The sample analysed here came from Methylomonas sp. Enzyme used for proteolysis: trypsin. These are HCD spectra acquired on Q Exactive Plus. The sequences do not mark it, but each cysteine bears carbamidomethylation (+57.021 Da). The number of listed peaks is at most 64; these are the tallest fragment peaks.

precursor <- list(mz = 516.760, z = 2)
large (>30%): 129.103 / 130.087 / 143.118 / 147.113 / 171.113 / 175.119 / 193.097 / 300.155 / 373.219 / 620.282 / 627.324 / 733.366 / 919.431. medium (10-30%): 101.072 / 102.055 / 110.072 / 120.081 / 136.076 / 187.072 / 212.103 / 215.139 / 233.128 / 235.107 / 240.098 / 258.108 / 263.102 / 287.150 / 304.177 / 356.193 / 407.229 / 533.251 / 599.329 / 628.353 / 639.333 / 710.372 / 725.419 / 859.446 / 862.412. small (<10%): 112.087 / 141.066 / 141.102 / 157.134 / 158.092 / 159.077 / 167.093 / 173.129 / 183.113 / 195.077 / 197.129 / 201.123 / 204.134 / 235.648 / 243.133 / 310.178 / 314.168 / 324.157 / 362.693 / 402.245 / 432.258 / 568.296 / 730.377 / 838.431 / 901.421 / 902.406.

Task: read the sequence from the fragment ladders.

Precursor (2+) at m/z 516.760: neutral mass 1031.505 Da.

Reading the y ions from the C-terminus, with water plus a proton (19.018) as the start:
y1 175.119: +156.101 = R
y3 373.219: +198.100 = maybe P + T; order not shown
y4 533.251: +160.032 = C(+57.02)
y5 620.282: +87.031 = S
y6 733.366: +113.084 = L/I
y7 862.412: +129.046 = E
y8 919.431: +57.019 = G
What remains between the final y ion and the whole peptide (MH+)? 113.08 = L/I

Reading the b ions from the N-terminus, with a proton (1.007) as the start:
b2 171.113: +170.106 = maybe A + V, or G + L/I; order not shown
b3 300.155: +129.042 = E

From these steps alone: LGELSC<gap 198.100>R. I and L are not distinguished.

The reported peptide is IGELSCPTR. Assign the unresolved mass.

PT accounts for the 198.100 gap (calc. 198.100).
The whole peptide comes to 1031.507 Da, against 1031.505 measured.

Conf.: 99%
Ion assignments: 102.055 is immonium E, 112.087 is immonium R-NH3, 143.118 is a2, 158.092 is y1-NH3, 159.077 is internal GE-CO, 171.113 is b2, 173.129 is internal LS-CO, 175.119 is y1, 183.113 is internal LS-H2O, 187.072 is internal GE, 201.123 is internal LS, 215.139 is internal EL-CO, 243.133 is internal EL, 300.155 is b3, 356.193 is y3-NH3, 373.219 is y3, 533.251 is y4, 620.282 is y5, 733.366 is y6, 862.412 is y7, 901.421 is y8-H2O, 902.406 is y8-NH3, 919.431 is y8